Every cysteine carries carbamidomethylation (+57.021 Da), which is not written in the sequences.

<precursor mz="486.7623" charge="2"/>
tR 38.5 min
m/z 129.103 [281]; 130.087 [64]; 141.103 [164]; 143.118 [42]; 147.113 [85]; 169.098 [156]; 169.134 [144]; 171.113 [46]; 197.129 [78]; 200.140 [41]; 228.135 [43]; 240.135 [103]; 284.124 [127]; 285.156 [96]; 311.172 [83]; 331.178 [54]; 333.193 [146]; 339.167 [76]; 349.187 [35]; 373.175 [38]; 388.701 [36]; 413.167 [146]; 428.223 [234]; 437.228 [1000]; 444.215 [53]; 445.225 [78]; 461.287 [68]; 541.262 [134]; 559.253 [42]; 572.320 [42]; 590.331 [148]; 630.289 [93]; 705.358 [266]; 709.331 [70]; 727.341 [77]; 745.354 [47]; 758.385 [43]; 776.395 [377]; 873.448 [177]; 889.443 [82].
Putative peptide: VPADEKWK
Confidence in the match: almost certain, 99%
Modifications: none
Chemical formula: C45H69N11O13
Error: +2.5 ppm
Share of listed intensity explained: 80%
Bonds covered: 7 of 7
Taxon: Homo sapiens
Fragment assignments: y1-18 (129.103) | y1-17 (130.087) | int PA-28 (141.103) | y1 (147.113) | int PA (169.098) | a2 (169.134) | b2 (197.129) | int PAD (284.124) | y2 (333.193) | int DEK (373.175) | y6^2 (388.701) | int PADE (413.167) | y7-18^2 (428.223) | y7^2 (437.228) | y3 (461.287) | int PADEK (541.262) | int DEKW (559.253) | y4-18 (572.320) | y4 (590.331) | y5 (705.358) | int PADEKW (727.341) | y6-18 (758.385) | y6 (776.395) | y7 (873.448)

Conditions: The origin of the sample is Homo sapiens. Acquired with HCD fragmentation.